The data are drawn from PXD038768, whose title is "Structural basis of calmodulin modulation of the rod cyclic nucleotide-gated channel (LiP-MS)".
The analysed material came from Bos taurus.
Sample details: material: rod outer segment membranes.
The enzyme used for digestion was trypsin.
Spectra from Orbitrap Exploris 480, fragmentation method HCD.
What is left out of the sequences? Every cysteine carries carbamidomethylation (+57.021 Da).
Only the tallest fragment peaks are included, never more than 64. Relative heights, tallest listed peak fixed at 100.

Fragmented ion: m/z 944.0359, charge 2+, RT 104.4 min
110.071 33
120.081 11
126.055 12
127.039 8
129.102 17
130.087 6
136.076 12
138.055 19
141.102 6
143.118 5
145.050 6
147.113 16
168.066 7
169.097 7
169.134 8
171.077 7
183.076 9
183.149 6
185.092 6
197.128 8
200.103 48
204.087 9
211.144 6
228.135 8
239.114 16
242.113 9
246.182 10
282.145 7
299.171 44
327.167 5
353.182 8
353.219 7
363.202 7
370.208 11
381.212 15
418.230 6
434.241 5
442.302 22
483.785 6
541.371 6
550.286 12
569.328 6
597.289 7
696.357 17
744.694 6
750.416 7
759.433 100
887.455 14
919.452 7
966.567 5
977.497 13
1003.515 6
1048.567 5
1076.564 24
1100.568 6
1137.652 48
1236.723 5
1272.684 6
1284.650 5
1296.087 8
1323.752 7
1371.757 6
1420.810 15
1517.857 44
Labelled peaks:
- 129.10: y1-H2O+
- 130.09: y1-NH3+
- 141.10: AP-CO internal
- 147.11: y1+
- 169.10: AP internal
- 169.13: VP-CO internal
- 183.08: b2-NH3+
- 185.09: PS internal
- 197.13: VP internal
- 200.10: b2+
- 228.14: QV internal
- 246.18: y2+
- 282.15: b3-NH3+
- 299.17: b3+
- 353.18: b4-NH3+
- 370.21: b4+
- 381.21: PPSV internal
- 442.30: y4+
- 541.37: y5+
- 569.33: y11++
- 597.29: PGLEAE internal
- 750.42: b8+
- 759.43: y15++
- 887.46: b10-NH3+
- 1137.65: y11+
- 1236.72: y12+
- 1323.75: y13+
- 1420.81: y14+
- 1517.86: y15+
Assignment: AQVAPPSVPGLEAEVPVVK, confident
Modifications: none
Monoisotopic mass: 1886.0513 Da
Precursor mass error: +3.1 ppm
Matched intensity: 61%
Measured neutral mass: 1886.057 Da
Termini: one end was not made by the enzyme
Order not shown by the fragments: A1-Q2, P9-E14, P16-V17